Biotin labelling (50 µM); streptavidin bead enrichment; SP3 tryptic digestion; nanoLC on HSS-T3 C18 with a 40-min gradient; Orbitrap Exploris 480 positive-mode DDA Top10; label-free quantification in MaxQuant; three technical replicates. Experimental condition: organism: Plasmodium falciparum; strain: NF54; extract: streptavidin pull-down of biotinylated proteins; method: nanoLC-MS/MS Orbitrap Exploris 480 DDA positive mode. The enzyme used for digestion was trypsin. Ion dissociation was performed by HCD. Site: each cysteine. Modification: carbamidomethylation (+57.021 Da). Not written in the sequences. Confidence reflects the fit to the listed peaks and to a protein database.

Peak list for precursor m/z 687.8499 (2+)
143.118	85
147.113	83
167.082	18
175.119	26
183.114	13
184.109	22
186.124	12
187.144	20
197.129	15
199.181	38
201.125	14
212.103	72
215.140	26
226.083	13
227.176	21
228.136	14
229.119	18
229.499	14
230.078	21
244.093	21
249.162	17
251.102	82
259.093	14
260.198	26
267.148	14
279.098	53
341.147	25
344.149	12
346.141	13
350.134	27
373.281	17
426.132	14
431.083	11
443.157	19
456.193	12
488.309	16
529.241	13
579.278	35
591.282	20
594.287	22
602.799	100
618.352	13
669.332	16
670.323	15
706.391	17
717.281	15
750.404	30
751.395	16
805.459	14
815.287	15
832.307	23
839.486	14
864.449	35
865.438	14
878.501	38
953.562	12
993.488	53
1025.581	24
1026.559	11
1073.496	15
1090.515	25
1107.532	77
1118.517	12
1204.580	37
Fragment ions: 602.799 y10++; 143.118 a2; 147.113 y1; 1107.532 y9; 993.488 y8; 1204.580 y10; 864.449 y7; 750.404 y6; 260.198 y2; 341.147 internal-PNE; 1090.515 y9-NH3; 594.287 y10-NH3++; 373.281 y3; 488.309 y4; 717.281 internal-PNENFD
Potential peptides:
* GIPNENFDDLLK: very high, 99%
Modified residues: none
Theoretical neutral mass: 1373.6827 Da
Precursor mass error: +1.9 ppm
Intensity explained: 39%
Observed mass: 1373.685 Da
Order taken from the database: G1-I2, F7-D8